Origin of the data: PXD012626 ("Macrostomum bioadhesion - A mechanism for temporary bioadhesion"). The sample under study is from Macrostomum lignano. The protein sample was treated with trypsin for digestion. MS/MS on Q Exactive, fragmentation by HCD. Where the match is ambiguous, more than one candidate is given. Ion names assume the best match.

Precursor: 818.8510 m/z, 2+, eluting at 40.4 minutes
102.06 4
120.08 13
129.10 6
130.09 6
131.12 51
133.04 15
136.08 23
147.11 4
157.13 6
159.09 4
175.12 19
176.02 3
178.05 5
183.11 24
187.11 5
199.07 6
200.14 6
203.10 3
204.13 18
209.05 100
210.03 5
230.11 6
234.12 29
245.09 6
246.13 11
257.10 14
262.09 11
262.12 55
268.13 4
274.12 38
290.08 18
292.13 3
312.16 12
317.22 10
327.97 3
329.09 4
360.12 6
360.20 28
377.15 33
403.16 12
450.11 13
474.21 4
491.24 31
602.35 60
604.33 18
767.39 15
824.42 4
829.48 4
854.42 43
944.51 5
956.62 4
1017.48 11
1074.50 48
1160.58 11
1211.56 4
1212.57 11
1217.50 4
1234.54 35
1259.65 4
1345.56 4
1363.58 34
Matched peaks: y1 = 175.12; y3 = 360.20; y4 = 491.24; y5 = 604.33; y6 = 767.39; y7 = 854.42; y8 = 1017.48; y9 = 1074.50; y10 = 1234.54; y11 = 1363.58; b2 = 274.12; b3 = 403.16; y4-NH3 = 474.21; y10-NH3 = 1217.50; y11-H2O = 1345.56; a2 = 246.13; int. C[+57.0215]EC[+57.0215] = 450.11; immonium E = 102.06; immonium C(cam) = 133.04; immonium Y = 136.08
Leading candidate: LC[+57.0215]EC[+57.0215]GYSYIMGQR [firm, 99%]
PTMs: carbamidomethylation on C2 and carbamidomethylation on C4 | Calculated monoisotopic mass: 1635.6844 Da | Error: +1.9 ppm | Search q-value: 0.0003 | Neutral mass: 1635.687 Da